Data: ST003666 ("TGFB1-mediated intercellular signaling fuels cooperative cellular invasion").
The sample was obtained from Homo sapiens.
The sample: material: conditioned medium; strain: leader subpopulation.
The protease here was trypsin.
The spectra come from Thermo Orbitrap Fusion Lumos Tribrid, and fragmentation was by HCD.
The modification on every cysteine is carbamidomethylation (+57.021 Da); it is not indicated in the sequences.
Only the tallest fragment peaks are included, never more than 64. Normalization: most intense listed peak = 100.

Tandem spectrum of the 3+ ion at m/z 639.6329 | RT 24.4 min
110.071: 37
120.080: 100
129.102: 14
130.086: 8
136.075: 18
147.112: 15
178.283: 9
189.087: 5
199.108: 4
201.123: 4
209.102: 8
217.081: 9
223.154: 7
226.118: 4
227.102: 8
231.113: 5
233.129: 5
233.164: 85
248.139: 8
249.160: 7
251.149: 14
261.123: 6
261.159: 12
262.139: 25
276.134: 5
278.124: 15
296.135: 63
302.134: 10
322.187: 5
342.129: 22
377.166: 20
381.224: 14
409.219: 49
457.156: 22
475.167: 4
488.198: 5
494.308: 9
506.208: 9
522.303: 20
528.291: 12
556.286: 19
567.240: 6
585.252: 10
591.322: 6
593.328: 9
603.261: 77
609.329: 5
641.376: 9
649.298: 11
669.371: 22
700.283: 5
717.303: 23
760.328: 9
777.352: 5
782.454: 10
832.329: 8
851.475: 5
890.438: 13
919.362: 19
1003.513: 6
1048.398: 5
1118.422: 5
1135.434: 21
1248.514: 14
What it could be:
* FISAHLISESDNPEDDK, probability 0.99
PTMs: none
Chemical formula: C82H125N21O32
Matched intensity: 82%
Cleavages seen: 13 of 16
Interpreted peaks: immonium H 110.07; immonium F 120.08; y1-H2O 129.10; y1-NH3 130.09; y1 147.11; y3(2+) 189.09; int(PE-CO) 199.11; int(IS) 201.12; int(AH) 209.10; int(SE) 217.08; int(HL-CO) 223.15; int(PE) 227.10; a2 233.16; int(HL) 251.15; b2 261.16; y2 262.14; int(SAH-H2O) 278.12; int(SAH) 296.14; y5(2+) 302.13; int(AHL) 322.19; int(PED) 342.13; y3 377.17; int(ISAH) 409.22; int(PEDD) 457.16; y4-H2O 488.20; y4 506.21; a5 528.29; b5 556.29; y5-H2O 585.25; y5 603.26; a6 641.38; b6 669.37; y6-NH3 700.28; y6 717.30; b7 782.45; y7 832.33; b8-H2O 851.48; y8 919.36; y9 1048.40; y10 1135.43; y11 1248.51